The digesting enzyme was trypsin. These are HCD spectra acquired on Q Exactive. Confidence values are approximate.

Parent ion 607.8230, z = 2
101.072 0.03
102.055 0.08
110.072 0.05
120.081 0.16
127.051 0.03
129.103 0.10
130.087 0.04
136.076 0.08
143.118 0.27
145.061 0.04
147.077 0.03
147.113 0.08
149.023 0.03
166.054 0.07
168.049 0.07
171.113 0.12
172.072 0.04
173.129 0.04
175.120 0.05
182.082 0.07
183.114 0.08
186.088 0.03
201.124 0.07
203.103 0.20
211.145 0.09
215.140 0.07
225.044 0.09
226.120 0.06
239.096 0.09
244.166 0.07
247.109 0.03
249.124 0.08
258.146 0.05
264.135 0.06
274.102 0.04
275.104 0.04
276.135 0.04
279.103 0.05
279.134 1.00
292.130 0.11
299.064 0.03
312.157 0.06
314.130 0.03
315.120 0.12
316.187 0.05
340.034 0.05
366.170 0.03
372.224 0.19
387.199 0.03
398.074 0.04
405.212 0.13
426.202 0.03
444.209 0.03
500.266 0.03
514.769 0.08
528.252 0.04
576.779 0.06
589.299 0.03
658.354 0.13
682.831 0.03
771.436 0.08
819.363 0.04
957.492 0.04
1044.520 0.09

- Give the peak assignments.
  [(147.113, "y1"), (372.224, "y3"), (658.354, "y6"), (771.436, "y7"), (957.492, "y9"), (171.113, "b2"), (258.146, "b3"), (444.209, "b5"), (129.103, "y1-H2O"), (130.087, "y1-NH3"), (426.202, "b5-H2O"), (143.118, "a2"), (274.102, "int. SGE"), (101.072, "imm(Q)"), (102.055, "imm(E)")]

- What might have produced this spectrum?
  GISGELGTQPQK
Confidence: secure
Could also be: n/a

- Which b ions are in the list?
  b2, b3 and b5.

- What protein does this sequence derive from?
  Uncharacterized protein (AXG93_4192s1020, A0A176VXP3), residues 586 to 597 (not unique: other genes encoding it, 1).

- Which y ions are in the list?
  y1, y3, y6, y7 and y9.

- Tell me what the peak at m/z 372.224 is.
  m/z 372.224 is due to y3, that is, the last 3 residues (PQK), charge 1+.